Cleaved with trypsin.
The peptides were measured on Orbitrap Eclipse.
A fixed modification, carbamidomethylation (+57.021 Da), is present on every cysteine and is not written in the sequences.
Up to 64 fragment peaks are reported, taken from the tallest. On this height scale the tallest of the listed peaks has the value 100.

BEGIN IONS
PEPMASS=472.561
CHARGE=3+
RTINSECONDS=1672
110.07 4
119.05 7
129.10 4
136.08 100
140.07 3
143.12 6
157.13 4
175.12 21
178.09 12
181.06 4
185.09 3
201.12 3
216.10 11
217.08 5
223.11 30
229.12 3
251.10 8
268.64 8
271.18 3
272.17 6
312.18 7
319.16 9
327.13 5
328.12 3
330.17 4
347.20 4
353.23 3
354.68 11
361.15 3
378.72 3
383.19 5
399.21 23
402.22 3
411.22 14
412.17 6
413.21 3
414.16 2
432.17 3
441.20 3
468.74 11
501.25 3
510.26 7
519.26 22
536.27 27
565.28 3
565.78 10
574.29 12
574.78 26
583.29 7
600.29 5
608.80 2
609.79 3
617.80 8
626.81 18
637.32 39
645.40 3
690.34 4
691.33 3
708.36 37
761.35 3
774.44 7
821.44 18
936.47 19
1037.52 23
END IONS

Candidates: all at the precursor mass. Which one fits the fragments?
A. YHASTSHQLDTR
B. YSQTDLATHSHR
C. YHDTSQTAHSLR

Best fit: B
Matches (b and y ions) = 2 for A, 18 for B and 2 for C.

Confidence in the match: firm
Annotated peaks:
136.08	Imm-Y
637.32	y5
708.36	y6
223.11	a2
536.27	y4
574.78	y10-NH3^2
399.21	y3
1037.52	y9
519.26	y9^2
175.12	y1
936.47	y8
821.44	y7
626.81	y11^2
411.22	y7^2
574.29	y10-H2O^2
216.10	internal SQ
468.74	y8^2
354.68	y6^2
319.16	y5^2
251.10	b2
268.64	y4^2
617.80	y11-H2O^2
312.18	y2
583.29	y10^2
510.26	y9-H2O^2
217.08	internal TD
690.34	y6-H2O
110.07	Imm-H
330.17	internal TDL
691.33	y6-NH3
201.12	internal DL-CO
361.15	b3-H2O
229.12	internal DL
432.17	internal SQTD
402.22	y7-H2O^2
761.35	b7-H2O